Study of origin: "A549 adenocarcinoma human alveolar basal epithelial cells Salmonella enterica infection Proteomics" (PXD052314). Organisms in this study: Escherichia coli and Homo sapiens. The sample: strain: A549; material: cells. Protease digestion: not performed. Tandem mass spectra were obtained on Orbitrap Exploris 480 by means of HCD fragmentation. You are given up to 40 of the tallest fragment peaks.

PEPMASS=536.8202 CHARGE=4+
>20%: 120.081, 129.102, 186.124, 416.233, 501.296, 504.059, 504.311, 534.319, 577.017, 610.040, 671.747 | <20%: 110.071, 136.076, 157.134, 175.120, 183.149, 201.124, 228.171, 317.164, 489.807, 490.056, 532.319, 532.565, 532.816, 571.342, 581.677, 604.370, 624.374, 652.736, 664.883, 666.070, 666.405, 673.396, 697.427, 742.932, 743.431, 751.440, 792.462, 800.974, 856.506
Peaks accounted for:
175.120	y_1 +R
673.396	y_12^2+
751.440	y_14^2+ +GV
501.296	y_14^3+
800.974	y_15^2+ +V
534.319	y_15^3+
577.017	y_16^3+ +K
610.040	y_17^3+ +V
652.736	y_18^3+ +K
489.807	y_18^4+
671.747	y_19^3+ +G
504.059	y_19^4+
317.164	b_3 +MGK
416.233	b_4 +V
664.883	y_12-NH3^2+
742.932	y_14-NH3^2+
792.462	y_15-NH3^2+
856.506	y_16-NH3^2+
532.319	prec-H2O^4+
532.565	prec-NH3^4+
186.124	internal GK
201.124	internal VT
228.171	internal KV
120.081	Imm-F
490.056	y_18^4+ M+1
504.311	y_19^4+ M+1
532.816	prec-NH3^4+ M+1
743.431	y_14-NH3^2+ M+1
Best match: MGKVKVGVNGFGRIGRLVTR
Confidence: highly likely
Chemical formula: C94H166N32O23S
Monoisotopic mass: 2143.2524 Da
Precursor error: -0.3 ppm
Backbone bonds with an ion: 8 of 19